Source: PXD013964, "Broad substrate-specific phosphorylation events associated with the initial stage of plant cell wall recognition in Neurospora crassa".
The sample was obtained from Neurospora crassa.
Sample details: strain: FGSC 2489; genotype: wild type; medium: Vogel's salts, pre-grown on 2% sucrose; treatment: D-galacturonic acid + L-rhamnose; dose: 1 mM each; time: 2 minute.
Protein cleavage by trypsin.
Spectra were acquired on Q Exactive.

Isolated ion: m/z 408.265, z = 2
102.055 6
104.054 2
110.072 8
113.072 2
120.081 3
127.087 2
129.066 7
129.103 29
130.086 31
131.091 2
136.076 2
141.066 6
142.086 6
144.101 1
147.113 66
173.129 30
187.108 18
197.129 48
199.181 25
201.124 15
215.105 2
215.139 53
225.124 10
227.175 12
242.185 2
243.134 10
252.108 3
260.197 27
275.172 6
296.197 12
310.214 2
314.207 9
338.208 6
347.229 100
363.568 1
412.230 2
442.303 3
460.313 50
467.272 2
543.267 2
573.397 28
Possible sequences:
#1 ELLISLK, almost certain
Formula: C38H70N8O11
Monoisotopic mass: 814.5164 Da
From protein: Clathrin light chain (NCU04115, Q1K7N3)
Species: Neurospora crassa
Observed mass: 814.515 Da
Order not shown by the fragments: E1-L2
Peak labels:
m/z 147.113: y1
m/z 260.197: y2
m/z 347.229: y3
m/z 460.313: y4
m/z 573.397: y5
m/z 243.134: b2
m/z 129.103: y1-H2O
m/z 130.086: y1-NH3
m/z 242.185: y2-H2O
m/z 442.303: y4-H2O
m/z 225.124: b2-H2O
m/z 338.208: b3-H2O
m/z 102.055: a1
m/z 215.139: a2
m/z 173.129: internal IS-CO
m/z 199.181: internal LL-CO
m/z 201.124: internal IS
m/z 227.175: internal LL
m/z 296.197: internal LIS-H2O
m/z 314.207: internal LIS
m/z 131.091: y1-NH3 M+1